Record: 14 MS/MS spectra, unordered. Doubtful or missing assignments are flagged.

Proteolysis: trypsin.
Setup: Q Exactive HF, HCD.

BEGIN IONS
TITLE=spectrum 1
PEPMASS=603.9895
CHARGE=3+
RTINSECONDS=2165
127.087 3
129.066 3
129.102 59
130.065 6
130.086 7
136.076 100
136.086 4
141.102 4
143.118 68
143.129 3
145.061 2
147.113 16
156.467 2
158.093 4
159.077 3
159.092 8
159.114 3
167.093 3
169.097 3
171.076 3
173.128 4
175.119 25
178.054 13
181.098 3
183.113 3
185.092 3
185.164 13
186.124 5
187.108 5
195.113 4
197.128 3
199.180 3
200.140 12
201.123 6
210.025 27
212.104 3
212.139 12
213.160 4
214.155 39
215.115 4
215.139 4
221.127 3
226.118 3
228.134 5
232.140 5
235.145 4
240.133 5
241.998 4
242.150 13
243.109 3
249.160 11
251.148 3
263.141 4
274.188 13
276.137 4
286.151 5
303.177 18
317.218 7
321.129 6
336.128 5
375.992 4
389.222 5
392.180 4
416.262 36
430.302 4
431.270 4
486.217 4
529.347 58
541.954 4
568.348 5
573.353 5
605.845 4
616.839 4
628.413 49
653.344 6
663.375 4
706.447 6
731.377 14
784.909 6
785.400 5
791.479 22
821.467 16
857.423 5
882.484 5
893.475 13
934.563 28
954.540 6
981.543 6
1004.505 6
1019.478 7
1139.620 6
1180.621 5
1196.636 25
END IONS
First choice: (cam)-LADEKGGQYYVIIAGR - 75%
What each peak is:
136.076	Imm-Y
143.118	a1
529.347	y5
628.413	y6
214.155	a2
416.262	y4
1196.636	y11
175.119	y1
791.479	y7
303.177	y3
185.164	internal-VI-CO
242.150	b2
1019.478	b9
954.540	y8
784.909	y14²⁺
1139.620	y10
186.124	internal-KG
286.151	y3-NH3
232.140	y2
158.093	y1-NH3
486.217	b4
235.145	internal-YV-CO
215.115	y2-NH3
213.160	internal-VI
263.141	internal-YV
243.109	internal-GGQ
129.066	internal-AG

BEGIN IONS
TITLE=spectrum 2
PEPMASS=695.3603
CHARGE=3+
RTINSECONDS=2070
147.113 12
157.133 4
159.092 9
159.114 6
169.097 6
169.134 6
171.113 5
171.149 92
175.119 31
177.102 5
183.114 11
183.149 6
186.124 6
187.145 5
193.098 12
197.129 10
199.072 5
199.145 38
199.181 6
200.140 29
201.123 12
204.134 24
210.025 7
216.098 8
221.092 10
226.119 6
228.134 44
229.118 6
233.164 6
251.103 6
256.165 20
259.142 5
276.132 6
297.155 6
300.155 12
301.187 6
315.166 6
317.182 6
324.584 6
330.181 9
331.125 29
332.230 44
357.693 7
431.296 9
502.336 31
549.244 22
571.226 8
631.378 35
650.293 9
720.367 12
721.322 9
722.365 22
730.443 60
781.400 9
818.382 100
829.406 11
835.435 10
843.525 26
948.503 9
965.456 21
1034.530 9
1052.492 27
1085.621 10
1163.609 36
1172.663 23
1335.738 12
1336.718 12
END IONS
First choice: VVGYSQDYSNQIVEAVKK(cam) - 40%; else VVGYSQDYSNQIVEAVK(cam)K - 35%
What each peak is, taking the likeliest candidate:
171.149	a2
730.443	y6
332.230	y2
199.145	b2
631.378	y5
502.336	y4
331.125	internal-SQD
843.525	y7
204.134	y1
1172.663	y10
256.165	b3
1335.738	y11
300.155	internal-VEA
1085.621	y9
431.296	y3
781.400	y13-NH3²⁺
186.124	y1-H2O

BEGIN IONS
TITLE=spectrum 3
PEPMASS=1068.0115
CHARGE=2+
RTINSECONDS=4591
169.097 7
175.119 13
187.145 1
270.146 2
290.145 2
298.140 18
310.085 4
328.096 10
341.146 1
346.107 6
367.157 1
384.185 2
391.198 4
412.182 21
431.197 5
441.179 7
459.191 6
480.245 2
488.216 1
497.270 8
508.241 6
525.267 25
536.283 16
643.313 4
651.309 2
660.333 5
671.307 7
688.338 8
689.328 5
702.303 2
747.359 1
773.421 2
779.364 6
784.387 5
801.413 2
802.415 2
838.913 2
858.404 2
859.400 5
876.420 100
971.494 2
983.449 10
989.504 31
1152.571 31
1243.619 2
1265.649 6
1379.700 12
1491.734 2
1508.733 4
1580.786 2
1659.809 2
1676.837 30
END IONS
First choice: C(pyrocam)TTIPAENLYLPGADFVDR - 70%
What each peak is:
876.420	y8
989.504	y9
1152.571	y10
1676.837	y15
525.267	internal-PAENL
412.182	internal-PAEN
298.140	internal-PAE
536.283	y4
175.119	y1
1379.700	y12
983.449	b9
328.096	b3-H2O
169.097	internal-PA
441.179	b4-H2O
1265.649	y11
459.191	b4
779.364	y7
346.107	b3
859.400	y8-NH3
431.197	a4
1508.733	y13
391.198	internal-NLY
858.404	y8-H2O
971.494	y9-H2O
838.913	y15²⁺
1659.809	y15-NH3
651.309	y5
290.145	y2
488.216	internal-PGADF
341.146	internal-PGAD

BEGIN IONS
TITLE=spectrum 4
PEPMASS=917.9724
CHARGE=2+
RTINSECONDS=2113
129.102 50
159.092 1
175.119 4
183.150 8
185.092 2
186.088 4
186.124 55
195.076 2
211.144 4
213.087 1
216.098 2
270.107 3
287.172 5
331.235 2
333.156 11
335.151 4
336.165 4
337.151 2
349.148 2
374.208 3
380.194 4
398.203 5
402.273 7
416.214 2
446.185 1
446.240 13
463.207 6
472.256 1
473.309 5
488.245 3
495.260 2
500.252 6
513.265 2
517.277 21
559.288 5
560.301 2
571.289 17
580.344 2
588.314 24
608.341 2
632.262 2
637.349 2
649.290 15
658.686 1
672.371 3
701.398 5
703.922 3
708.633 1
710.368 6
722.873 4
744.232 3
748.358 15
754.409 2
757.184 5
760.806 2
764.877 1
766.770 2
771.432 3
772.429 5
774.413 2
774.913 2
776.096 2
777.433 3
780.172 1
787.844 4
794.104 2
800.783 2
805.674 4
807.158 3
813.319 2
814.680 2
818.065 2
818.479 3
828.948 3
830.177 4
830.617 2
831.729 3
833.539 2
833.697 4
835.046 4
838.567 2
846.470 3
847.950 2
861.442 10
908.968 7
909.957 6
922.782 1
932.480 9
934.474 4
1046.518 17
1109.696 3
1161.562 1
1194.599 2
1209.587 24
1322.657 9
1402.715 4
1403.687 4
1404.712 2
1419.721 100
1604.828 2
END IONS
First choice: unassigned

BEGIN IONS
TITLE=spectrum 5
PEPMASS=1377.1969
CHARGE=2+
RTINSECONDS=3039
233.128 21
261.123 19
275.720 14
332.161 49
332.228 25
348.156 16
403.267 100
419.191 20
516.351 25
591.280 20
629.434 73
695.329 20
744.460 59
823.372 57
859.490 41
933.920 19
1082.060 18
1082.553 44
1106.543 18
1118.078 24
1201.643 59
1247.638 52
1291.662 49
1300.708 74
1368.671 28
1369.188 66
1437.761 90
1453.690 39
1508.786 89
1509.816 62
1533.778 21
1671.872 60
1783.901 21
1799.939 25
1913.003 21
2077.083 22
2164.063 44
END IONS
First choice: no reliable match

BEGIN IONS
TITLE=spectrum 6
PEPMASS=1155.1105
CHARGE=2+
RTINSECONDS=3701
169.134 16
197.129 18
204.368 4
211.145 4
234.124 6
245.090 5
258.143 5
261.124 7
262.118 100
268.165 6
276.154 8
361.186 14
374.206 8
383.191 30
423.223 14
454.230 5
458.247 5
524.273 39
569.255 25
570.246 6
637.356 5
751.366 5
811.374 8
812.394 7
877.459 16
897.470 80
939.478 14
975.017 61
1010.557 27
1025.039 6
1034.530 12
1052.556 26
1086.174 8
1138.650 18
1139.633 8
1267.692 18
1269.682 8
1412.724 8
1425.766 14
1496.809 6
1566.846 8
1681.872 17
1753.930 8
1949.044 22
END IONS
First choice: no reliable match

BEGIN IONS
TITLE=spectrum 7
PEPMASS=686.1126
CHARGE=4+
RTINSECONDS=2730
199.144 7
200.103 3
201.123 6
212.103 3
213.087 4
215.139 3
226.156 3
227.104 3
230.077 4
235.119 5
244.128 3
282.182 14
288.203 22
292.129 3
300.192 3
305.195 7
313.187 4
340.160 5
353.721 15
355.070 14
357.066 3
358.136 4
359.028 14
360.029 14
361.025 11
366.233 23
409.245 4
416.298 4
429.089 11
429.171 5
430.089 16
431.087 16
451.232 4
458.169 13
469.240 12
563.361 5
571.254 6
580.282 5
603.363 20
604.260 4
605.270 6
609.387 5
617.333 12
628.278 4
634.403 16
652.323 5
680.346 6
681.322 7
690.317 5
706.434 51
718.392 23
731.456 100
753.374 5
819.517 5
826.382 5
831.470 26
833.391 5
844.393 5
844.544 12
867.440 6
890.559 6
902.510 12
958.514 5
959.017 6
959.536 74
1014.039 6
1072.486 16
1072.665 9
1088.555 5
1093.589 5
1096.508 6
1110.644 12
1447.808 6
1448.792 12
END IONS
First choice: VVNDPTAQPNKEPDYLDIPAFLRK via the M+1 peak - 50%; else VVNDPTAQPN(deam)KEPDYLDIPAFLRK - 15%; else VVNDPTAQ(deam)PNKEPDYLDIPAFLRK - 15%; else VVN(deam)DPTAQPNKEPDYLDIPAFLRK - 10%
What each peak is, taking the likeliest candidate:
731.456	y6
366.233	y6²⁺
634.403	y5
282.182	y4²⁺
469.240	internal-PNKE
844.544	y7
1072.665	y9
199.144	b2
681.322	internal-PNKEPD
1014.039	y17-NH3²⁺
959.017	y16²⁺ 13C
1447.808	y12
753.374	b14²⁺
563.361	y4
958.514	y16²⁺
826.382	b15-NH3²⁺
340.160	internal-QPN
604.260	internal-PDYLD
416.298	y3
313.187	b3

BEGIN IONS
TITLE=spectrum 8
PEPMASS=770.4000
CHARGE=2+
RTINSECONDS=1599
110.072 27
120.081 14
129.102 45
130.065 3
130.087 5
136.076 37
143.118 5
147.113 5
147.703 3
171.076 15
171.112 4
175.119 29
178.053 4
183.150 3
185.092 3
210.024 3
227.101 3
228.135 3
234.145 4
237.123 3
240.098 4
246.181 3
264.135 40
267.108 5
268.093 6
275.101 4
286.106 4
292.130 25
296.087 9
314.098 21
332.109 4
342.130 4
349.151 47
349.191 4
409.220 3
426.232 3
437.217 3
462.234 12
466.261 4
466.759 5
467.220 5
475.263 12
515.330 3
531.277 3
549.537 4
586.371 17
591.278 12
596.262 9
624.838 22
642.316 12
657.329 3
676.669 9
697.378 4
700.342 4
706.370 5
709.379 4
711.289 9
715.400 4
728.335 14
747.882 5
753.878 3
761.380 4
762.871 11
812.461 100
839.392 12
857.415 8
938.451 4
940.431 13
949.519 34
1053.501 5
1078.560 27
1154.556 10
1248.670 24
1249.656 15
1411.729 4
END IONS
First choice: (cam)-AYGIEHPEAGVALR - 85%
Mass error: +0.8 ppm
Explained intensity: 61%
Bonds covered: 9 of 13
What each peak is:
812.461	y8
349.151	b3
264.135	a2
136.076	Imm-Y
949.519	y9
175.119	y1
110.072	Imm-H
1078.560	y10
292.130	b2
1248.670	y12
624.838	y12²⁺
586.371	y6
728.335	b6
462.234	b4
475.263	y9²⁺
591.278	b5
706.370	y13²⁺
143.118	internal-GI-CO
267.108	internal-EH
171.112	internal-GI
1411.729	y13
466.261	y9-H2O²⁺
700.342	a6
531.277	y10-NH3²⁺
437.217	internal-GIEH
515.330	y5
227.101	internal-PE
228.135	internal-AGV

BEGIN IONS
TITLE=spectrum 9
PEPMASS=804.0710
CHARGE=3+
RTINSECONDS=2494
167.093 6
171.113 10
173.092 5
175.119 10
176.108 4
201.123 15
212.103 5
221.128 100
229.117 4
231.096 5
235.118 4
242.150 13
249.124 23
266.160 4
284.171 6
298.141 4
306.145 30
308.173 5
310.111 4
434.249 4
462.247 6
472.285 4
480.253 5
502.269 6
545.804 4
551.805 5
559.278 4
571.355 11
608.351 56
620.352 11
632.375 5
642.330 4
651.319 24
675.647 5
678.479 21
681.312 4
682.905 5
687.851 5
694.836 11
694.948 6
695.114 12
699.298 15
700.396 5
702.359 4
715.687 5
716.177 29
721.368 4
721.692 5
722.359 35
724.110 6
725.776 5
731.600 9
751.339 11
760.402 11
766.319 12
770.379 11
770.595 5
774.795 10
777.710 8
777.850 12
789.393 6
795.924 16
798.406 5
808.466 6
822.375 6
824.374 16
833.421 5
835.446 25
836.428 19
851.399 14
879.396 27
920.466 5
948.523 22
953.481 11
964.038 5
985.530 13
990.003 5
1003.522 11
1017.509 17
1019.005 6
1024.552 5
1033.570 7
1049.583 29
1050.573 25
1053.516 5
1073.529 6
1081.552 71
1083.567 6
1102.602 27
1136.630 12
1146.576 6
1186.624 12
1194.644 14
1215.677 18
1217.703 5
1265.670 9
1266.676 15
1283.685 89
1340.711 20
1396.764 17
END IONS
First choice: AFGASAEADH(cam)LPHTLLAGNAFSR - 80%
What each peak is:
1283.685	y12
722.359	y7
306.145	internal-AFS
1049.583	y10
835.446	y8
651.319	y6
948.523	y9
1396.764	y13
795.924	y14²⁺
1266.676	y12-NH3
242.150	internal-LAG
1186.624	y11
953.481	y17²⁺
175.119	y1
1265.670	y12-H2O
462.247	y4-H2O
480.253	y4
681.312	b13²⁺

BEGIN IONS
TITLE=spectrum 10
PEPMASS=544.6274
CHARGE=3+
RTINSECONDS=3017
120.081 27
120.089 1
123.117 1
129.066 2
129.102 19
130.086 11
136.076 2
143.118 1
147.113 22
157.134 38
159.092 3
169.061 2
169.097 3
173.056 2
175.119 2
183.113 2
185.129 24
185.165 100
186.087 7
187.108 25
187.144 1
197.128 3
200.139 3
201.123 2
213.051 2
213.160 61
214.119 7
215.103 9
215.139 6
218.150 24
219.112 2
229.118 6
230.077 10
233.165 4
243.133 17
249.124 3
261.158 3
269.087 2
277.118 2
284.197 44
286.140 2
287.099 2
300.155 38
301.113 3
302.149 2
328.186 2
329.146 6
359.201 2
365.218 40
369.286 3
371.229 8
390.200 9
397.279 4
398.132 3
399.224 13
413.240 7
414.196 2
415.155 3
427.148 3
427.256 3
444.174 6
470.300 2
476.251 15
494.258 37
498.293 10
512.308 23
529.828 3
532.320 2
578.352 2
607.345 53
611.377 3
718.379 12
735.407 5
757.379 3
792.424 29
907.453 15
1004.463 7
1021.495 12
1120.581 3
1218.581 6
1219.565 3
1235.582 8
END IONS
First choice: VIAIDVNQGQ(deam)LDFAK - 65%; else VIAIDVNQ(deam)GQLDFAK - 30%
What each peak is, taking the likeliest candidate:
185.165	a2
213.160	b2
284.197	b3
365.218	y3
300.155	internal-AID
157.134	internal-IA-CO
120.081	Imm-F
187.108	internal-DV-CO
218.150	y2
185.129	internal-IA
512.308	b5
147.113	y1
129.102	y1-H2O
243.133	internal-Q(deam)L
907.453	y8
399.224	internal-AIDV
1021.495	y9
130.086	y1-NH3
215.103	internal-DV
390.200	y7²⁺
1235.582	y11
186.087	internal-QG
413.240	internal-IAID
1004.463	y9-NH3
214.119	internal-VN
229.118	internal-ID
215.139	internal-Q(deam)L-CO
329.146	internal-DVN
397.279	b4
200.139	y2-H2O
611.377	b6
369.286	a4
201.123	y2-NH3
328.186	internal-IDV
183.113	y3²⁺
219.112	internal-FA

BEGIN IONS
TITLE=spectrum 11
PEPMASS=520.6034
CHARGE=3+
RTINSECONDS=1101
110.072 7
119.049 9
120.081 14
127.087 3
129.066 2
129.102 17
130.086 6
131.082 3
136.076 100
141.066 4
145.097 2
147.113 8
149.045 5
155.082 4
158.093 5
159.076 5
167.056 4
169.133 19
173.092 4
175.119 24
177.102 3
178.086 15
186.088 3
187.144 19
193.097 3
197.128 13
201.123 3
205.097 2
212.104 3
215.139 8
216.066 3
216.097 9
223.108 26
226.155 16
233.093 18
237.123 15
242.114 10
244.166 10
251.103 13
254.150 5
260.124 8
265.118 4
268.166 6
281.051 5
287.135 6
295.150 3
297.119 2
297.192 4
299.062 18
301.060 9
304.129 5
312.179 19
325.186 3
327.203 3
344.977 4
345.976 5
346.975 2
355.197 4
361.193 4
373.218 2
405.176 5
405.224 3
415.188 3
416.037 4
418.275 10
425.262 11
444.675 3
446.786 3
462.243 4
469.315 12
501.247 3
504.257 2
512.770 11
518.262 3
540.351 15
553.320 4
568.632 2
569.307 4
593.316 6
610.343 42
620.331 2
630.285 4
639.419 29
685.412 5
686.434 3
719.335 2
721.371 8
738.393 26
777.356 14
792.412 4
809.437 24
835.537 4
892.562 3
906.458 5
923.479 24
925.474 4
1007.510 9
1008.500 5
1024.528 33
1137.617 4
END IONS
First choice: no reliable match

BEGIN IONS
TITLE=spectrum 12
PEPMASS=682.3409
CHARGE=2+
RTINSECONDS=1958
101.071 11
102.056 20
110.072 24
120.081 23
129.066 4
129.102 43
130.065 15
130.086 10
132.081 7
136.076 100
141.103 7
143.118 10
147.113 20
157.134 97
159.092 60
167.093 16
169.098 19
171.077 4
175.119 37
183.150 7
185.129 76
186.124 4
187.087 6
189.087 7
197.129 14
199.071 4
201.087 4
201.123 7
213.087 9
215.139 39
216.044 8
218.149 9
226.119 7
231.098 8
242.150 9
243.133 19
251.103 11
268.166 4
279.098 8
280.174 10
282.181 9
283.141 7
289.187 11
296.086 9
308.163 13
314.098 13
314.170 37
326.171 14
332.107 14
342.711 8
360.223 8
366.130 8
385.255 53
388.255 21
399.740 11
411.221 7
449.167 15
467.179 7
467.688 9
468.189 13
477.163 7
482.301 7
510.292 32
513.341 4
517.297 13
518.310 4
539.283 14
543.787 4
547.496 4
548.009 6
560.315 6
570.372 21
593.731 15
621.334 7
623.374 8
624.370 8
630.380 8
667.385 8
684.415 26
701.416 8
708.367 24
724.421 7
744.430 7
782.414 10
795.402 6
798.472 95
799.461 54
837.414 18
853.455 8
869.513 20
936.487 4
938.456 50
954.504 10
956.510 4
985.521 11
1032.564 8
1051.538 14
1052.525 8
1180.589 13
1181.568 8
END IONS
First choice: unassigned

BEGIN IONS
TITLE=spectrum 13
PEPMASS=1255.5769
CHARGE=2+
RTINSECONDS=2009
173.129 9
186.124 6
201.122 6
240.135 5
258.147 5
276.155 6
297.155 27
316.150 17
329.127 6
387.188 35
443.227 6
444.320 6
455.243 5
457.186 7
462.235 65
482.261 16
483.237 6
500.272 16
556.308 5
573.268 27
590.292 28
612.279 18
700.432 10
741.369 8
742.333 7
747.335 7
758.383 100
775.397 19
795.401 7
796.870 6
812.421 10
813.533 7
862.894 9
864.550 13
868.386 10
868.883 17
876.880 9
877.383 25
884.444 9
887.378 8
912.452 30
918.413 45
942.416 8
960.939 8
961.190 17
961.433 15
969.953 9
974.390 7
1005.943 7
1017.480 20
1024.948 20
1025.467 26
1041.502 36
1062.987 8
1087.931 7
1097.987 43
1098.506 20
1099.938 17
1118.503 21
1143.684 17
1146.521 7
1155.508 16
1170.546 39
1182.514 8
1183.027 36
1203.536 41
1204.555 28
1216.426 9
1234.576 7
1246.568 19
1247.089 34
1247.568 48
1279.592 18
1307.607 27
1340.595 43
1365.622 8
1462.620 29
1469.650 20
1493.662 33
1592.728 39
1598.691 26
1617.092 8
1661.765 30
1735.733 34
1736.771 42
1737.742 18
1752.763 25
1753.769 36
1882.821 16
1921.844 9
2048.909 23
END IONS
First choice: TVDALQFHEQ(deam)HGEVC(cam)PAQWEK - 99%
Mass error: +2.4 ppm
Explained intensity: 65%
Bonds covered: 18 of 20
What each peak is:
758.383	y6
462.235	y3
918.413	y7
1340.595	y11
1097.987	y18²⁺
1203.536	y10
1170.546	b10
1592.728	b14
1041.502	b9
1753.769	b15 13C
387.188	b4
1735.733	y14
1493.662	b13
912.452	b8
590.292	y4
1307.607	b11
573.268	y4-NH3
297.155	internal-PAQ
1598.691	y13
1752.763	b15
2048.909	b18
1469.650	y12
1024.948	b18²⁺
1017.480	y8
775.397	b7
1246.568	parent-H2O²⁺
612.279	internal-PAQWE
868.883	y14²⁺ 13C
316.150	b3
500.272	b5
482.261	b5-H2O
1882.821	y15
1155.508	y19²⁺
961.433	b17²⁺ 13C
868.386	y14²⁺
876.880	b15²⁺
173.129	a2
960.939	b17²⁺
1182.514	b20²⁺
741.369	y6-NH3
457.186	internal-C(cam)PAQ
747.335	b13²⁺
1005.943	y16²⁺
1146.521	y9
796.870	b14²⁺
201.122	b2
483.237	internal-PAQW
276.155	y2
329.127	internal-C(cam)PA
258.147	y2-H2O

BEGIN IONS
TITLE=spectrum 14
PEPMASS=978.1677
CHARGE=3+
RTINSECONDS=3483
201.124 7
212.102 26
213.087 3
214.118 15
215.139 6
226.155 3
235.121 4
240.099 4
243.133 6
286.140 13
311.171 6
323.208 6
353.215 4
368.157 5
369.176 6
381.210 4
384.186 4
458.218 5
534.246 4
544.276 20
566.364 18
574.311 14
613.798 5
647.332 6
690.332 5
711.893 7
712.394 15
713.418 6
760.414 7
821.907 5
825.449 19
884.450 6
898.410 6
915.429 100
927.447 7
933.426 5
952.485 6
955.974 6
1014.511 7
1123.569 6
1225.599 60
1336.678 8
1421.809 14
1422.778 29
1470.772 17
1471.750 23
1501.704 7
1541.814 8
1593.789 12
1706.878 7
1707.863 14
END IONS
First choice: GLDIDQLPHVVNYELPNVPEDYVHR via the M+1 peak - 90%
Explained intensity: 39%
Bonds covered: 6 of 24
What each peak is:
915.429	y7
1225.599	y10
574.311	y4
286.140	b3
1593.789	b14
1706.878	b15
1014.511	y8
311.171	internal-PNV
898.410	y7-NH3
458.218	y7²⁺
381.210	b4-H2O